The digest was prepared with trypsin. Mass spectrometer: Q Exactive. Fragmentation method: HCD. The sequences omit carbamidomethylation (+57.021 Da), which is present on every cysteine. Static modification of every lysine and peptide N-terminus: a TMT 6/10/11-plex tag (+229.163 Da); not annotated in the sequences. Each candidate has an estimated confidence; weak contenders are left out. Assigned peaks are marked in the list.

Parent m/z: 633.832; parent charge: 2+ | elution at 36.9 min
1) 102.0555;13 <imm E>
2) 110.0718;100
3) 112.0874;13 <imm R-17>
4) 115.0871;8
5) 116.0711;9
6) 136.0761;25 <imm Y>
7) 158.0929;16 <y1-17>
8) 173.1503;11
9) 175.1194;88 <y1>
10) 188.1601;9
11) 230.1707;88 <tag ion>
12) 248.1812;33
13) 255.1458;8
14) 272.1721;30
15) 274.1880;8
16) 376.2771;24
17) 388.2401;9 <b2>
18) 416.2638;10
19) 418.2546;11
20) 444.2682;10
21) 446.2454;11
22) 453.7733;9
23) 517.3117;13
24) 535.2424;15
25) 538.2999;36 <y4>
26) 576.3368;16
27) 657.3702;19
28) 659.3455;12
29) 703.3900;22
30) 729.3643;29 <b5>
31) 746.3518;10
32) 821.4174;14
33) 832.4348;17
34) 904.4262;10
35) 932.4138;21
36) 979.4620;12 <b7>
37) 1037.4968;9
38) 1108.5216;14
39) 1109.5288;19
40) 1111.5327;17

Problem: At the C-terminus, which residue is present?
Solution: Residue: arginine (R).

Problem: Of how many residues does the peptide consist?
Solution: 9 residues long.

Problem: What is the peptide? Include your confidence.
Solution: TGPEDYSIR
ID confidence: confident

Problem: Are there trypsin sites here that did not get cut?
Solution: No missed sites.

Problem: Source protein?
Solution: acylglycerol lipase (abhd6, I3IV83), residues 115 to 123.

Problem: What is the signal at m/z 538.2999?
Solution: For m/z 538.2999, the assignment is y4: the last 4 residues (YSIR), charge 1+.